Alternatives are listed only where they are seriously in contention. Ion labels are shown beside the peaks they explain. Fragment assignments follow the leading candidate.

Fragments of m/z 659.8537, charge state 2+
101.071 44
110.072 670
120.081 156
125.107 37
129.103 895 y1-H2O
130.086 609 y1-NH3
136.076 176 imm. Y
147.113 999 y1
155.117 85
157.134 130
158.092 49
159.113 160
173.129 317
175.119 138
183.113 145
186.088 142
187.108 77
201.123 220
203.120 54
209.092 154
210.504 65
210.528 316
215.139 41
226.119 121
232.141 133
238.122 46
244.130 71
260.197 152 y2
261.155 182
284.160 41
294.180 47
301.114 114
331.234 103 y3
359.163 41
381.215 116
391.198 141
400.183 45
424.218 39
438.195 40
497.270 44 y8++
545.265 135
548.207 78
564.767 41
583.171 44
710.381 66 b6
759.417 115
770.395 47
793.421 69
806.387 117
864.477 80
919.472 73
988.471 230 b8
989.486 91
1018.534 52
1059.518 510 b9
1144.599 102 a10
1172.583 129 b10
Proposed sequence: IPDRIDYDAIK 98%
Modifications: none
Theoretical neutral mass: 1317.6929 Da
Share of listed intensity explained: 44%
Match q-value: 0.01
From protein: tRNA uridine 5-carboxymethylaminomethyl modification enzyme MnmG (mnmG, P25812)
Taxon: Bacillus subtilis
Order taken from the database: I1-D3, R4-D6, Y7-D8

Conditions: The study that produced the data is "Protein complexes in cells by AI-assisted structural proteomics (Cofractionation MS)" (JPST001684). Organism of origin: Bacillus subtilis subsp. subtilis str. 168. The sample: strain: 168. The sample was digested using trypsin. Recorded on Q Exactive.